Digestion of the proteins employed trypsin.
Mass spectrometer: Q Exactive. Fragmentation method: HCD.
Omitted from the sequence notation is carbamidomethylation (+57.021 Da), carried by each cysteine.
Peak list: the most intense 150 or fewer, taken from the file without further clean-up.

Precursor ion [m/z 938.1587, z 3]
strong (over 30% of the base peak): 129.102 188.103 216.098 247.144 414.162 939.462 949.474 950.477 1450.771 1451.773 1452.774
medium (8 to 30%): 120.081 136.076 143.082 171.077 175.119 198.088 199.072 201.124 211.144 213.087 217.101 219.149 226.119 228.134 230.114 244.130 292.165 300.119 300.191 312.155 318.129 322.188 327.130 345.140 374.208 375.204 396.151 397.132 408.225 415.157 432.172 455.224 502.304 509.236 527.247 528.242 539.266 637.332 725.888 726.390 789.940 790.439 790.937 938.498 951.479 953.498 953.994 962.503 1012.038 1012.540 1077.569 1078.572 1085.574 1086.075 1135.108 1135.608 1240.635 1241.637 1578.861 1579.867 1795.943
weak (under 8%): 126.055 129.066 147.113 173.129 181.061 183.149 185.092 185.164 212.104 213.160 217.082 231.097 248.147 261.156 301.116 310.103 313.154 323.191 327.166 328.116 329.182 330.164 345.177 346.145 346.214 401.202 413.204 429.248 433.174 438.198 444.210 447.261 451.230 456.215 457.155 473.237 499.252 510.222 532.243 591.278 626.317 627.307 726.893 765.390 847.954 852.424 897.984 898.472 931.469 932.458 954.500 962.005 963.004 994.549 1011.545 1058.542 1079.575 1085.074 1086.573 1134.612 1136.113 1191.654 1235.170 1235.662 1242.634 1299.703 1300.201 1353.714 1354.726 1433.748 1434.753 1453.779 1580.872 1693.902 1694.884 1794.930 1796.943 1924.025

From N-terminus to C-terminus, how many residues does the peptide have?
24 residues in total.

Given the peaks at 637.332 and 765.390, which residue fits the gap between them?
Here the gap is 128.058, a match for glutamine (Q) with its residue mass of 128.059.

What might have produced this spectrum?
1. NTESIVFVQTDKPIYKPSQSVEFR (0.99)

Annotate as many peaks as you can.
{"175.119": "y1 +R", "322.188": "y2 +F", "451.230": "y3 +E", "226.119": "y3^2+", "637.332": "y5 +SV", "765.390": "y6 +Q", "852.424": "y7 +S", "949.474": "y8 +P", "1077.569": "y9 +K", "1240.635": "y10 +Y", "1353.714": "y11 +I", "1450.771": "y12 +P", "725.888": "y12^2+", "1578.861": "y13 +K", "789.940": "y13^2+", "1693.902": "y14 +D", "1794.930": "y15 +T", "962.005": "y16^2+ +Q", "1011.545": "y17^2+ +V", "1085.074": "y18^2+ +F", "1134.612": "y19^2+ +V", "216.098": "b2 +NT", "345.140": "b3 +E", "432.172": "b4 +S", "931.469": "y8-18", "1433.748": "y12-17", "953.498": "y16-17^2+", "198.088": "b2-18", "199.072": "b2-17", "327.130": "b3-18", "328.116": "b3-17", "414.162": "b4-18", "527.247": "b5-18", "626.317": "b6-18", "188.103": "a2", "173.129": "SI-28 internal", "183.149": "PI-28 internal", "185.092": "PS internal", "185.164": "IV-28 internal", "201.124": "SI internal", "211.144": "PI internal", "212.104": "QT-18 internal", "213.087": "TE-18 internal", "213.160": "IV internal", "217.082": "ES internal", "219.149": "VF-28 internal", "228.134": "VQ internal", "230.114": "QT internal", "231.097": "TE internal", "244.130": "DK internal", "247.144": "VF internal", "292.165": "YK internal", "300.119": "TES-18 internal", "300.191": "SIV internal", "312.155": "ESI-18 internal", "318.129": "TES internal", "327.166": "TDK-18 internal", "329.182": "VQT internal", "330.164": "ESI internal", "345.177": "TDK internal", "346.214": "VFV internal", "374.208": "PIY internal", "375.204": "FVQ internal", "444.210": "VQTD internal", "447.261": "SIVF internal", "473.237": "QTDK internal", "499.252": "PSQSV internal", "502.304": "KPIY internal", "120.081": "F immonium", "136.076": "Y immonium", "217.101": "b2 isotope", "248.147": "VF internal isotope", "323.191": "y2 isotope", "346.145": "b3 isotope", "433.174": "b4 isotope", "726.390": "y12^2+ isotope", "726.893": "y12^2+ 2nd isotope", "790.439": "y13^2+ isotope", "790.937": "y13^2+ 2nd isotope", "950.477": "y8 isotope", "951.479": "y8 2nd isotope", "953.994": "y16-17^2+ isotope", "954.500": "y16-17^2+ 2nd isotope", "1012.038": "y17^2+ isotope", "1012.540": "y17^2+ 2nd isotope", "1078.572": "y9 isotope", "1079.575": "y9 2nd isotope", "1241.637": "y10 isotope", "1242.634": "y10 2nd isotope", "1354.726": "y11 isotope", "1434.753": "y12-17 isotope", "1451.773": "y12 isotope", "1452.774": "y12 2nd isotope", "1453.779": "y12 3rd isotope", "1579.867": "y13 isotope", "1580.872": "y13 2nd isotope", "1795.943": "y15 isotope", "1796.943": "y15 2nd isotope"}

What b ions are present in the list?
b2, b3 and b4.

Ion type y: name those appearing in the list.
y1, y2, y3, y5, y6, y7, y8, y9, y10, y11, y12, y13, y14, y15, y16, y17, y18 and y19.